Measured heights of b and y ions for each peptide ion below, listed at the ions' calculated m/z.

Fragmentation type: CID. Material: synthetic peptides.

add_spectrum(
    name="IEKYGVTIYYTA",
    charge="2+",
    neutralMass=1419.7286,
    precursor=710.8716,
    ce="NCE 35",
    peak_mz=[243.134, 354.166, 371.229, 452.761, 517.229, 534.292, 589.808, 591.314, 615.824, 630.313, 654.330, 666.348, 690.382, 731.361, 791.430, 830.429, 887.451, 904.514, 1050.514, 1067.577, 1178.609, 1230.641, 1307.652],
    relInt=[600, 1400, 700, 200, 2600, 1899, 300, 1200, 1300, 3000, 1100, 10000, 7798, 2000, 2300, 400, 1000, 9302, 2600, 4900, 2700, 4399, 400],
    label=["b2", "y3", "b3", "b8^2", "y4", "b4", "y10^2", "b5", "b10^2", "y5", "y11^2", "b11^2", "b6", "y6", "b7", "y7", "y8", "b8", "y9", "b9", "y10", "b10", "y11"]
)

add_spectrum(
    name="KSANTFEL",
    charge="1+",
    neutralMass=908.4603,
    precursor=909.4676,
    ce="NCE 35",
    peak_mz=[287.171, 401.214, 408.213, 502.262, 509.261, 623.304, 649.330, 694.341, 778.373, 781.373],
    relInt=[200, 600, 200, 1100, 300, 400, 4700, 400, 10000, 700],
    label=["b3", "b4", "y3", "b5", "y4", "y5", "b6", "y6", "b7", "y7"]
)

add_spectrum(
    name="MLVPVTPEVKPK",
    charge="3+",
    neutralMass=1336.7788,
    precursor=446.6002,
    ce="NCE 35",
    peak_mz=[245.132, 344.200, 349.216, 399.740, 471.329, 497.800, 540.321, 547.818, 603.876, 641.369, 697.424, 798.472],
    relInt=[2800, 2100, 3201, 300, 200, 8501, 500, 10000, 1899, 600, 900, 200],
    label=["b2", "b3", "y6^2", "y7^2", "y4", "y9^2", "b5", "b10^2", "y11^2", "b6", "y6", "y7"]
)

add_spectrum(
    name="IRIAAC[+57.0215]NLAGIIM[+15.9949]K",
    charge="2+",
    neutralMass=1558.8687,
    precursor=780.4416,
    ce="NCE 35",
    peak_mz=[294.148, 407.232, 520.316, 577.338, 648.375, 912.508, 983.545, 1040.567, 1153.651, 1266.735],
    relInt=[2500, 2500, 1250, 3750, 1250, 2500, 6250, 3750, 10000, 8750],
    label=["y2", "y3", "y4", "y5", "y6", "b8", "b9", "b10", "b11", "b12"]
)

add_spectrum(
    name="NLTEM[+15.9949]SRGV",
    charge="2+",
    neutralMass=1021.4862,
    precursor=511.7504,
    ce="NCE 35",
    peak_mz=[175.108, 228.134, 329.182, 331.209, 398.187, 418.241, 424.700, 453.211, 454.729, 458.225, 565.276, 605.260, 694.319, 795.367, 848.393],
    relInt=[247, 2964, 864, 370, 1111, 988, 1111, 988, 988, 247, 1357, 370, 2964, 10000, 741],
    label=["y2", "b2", "b3", "y3", "y7^2", "y4", "b7^2", "b8^2", "y8^2", "b4", "y5", "b5", "y6", "y7", "b7"]
)

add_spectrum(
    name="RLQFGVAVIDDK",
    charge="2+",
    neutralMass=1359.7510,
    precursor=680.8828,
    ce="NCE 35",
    peak_mz=[262.140, 377.167, 386.727, 398.251, 436.261, 490.251, 545.319, 589.319, 602.341, 660.356, 701.409, 759.425, 772.446, 816.446, 871.515, 963.515, 984.599, 1091.573, 1099.626, 1204.657, 1214.653],
    relInt=[5000, 2800, 400, 400, 300, 3000, 400, 1300, 500, 1700, 2400, 200, 3201, 400, 7202, 400, 5400, 100, 10000, 300, 3899],
    label=["y2", "y3", "b7^2", "b3", "b8^2", "y4", "b4", "y5", "b5", "y6", "b6", "y7", "b7", "y8", "b8", "y9", "b9", "y10", "b10", "y11", "b11"]
)

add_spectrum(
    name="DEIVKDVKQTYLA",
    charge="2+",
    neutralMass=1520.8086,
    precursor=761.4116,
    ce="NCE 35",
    peak_mz=[245.077, 358.161, 366.202, 411.740, 457.229, 464.261, 467.250, 528.290, 533.301, 578.814, 582.835, 585.324, 595.309, 639.377, 660.346, 700.351, 703.898, 716.888, 723.404, 799.420, 822.472, 927.515, 937.499, 1055.573, 1065.594, 1156.621, 1164.662, 1277.746, 1319.684],
    relInt=[4600, 7900, 500, 300, 3899, 200, 500, 400, 1000, 600, 2100, 1600, 2100, 3899, 3899, 4800, 5498, 8901, 3601, 10000, 2900, 3000, 4900, 1899, 5498, 2500, 2100, 200, 900],
    label=["b2", "b3", "y3", "y7^2", "b4", "b8^2", "y4", "b9^2", "y9^2", "b10^2", "y10^2", "b5", "y5", "y11^2", "b11^2", "b6", "y12^2", "b12^2", "y6", "b7", "y7", "b8", "y8", "b9", "y9", "b10", "y10", "y11", "b11"]
)

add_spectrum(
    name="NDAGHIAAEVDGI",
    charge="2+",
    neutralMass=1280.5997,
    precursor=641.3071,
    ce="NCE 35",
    peak_mz=[230.077, 301.114, 304.150, 304.643, 340.162, 403.219, 440.201, 462.743, 489.736, 491.254, 495.195, 526.772, 532.261, 547.249, 575.760, 584.286, 603.298, 608.279, 674.336, 679.316, 750.353, 787.420, 879.396, 924.479, 978.464, 981.500, 1052.537, 1093.491, 1150.512],
    relInt=[526, 526, 2106, 175, 526, 1228, 702, 175, 1228, 351, 1053, 1930, 1930, 3860, 7720, 10000, 2280, 5264, 526, 1754, 1930, 351, 5088, 175, 8770, 1404, 3157, 1404, 702],
    label=["b2", "b3", "y3", "b6^2", "b7^2", "y4", "b9^2", "y9^2", "b10^2", "y10^2", "b5", "y11^2", "y5", "b11^2", "b12^2", "y12^2", "y6", "b6", "y7", "b7", "b8", "y8", "b9", "y9", "b10", "y10", "y11", "b11", "b12"]
)

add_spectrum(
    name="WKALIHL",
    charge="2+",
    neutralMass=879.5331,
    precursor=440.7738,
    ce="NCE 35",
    peak_mz=[132.102, 269.161, 315.182, 347.734, 375.227, 382.245, 386.219, 495.329, 499.303, 566.366, 612.387, 694.461, 749.446],
    relInt=[200, 1500, 1600, 200, 4700, 1000, 500, 1100, 400, 10000, 700, 1000, 400],
    label=["y1", "y2", "b2", "y6^2", "b6^2", "y3", "b3", "y4", "b4", "y5", "b5", "y6", "b6"]
)

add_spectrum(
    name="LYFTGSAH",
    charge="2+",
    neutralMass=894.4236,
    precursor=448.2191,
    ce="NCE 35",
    peak_mz=[277.155, 310.145, 314.146, 371.167, 391.677, 424.223, 472.215, 525.271, 619.283, 782.347],
    relInt=[4099, 200, 100, 1200, 100, 900, 1600, 600, 10000, 300],
    label=["b2", "y6^2", "y3", "y4", "y7^2", "b3", "y5", "b4", "y6", "y7"]
)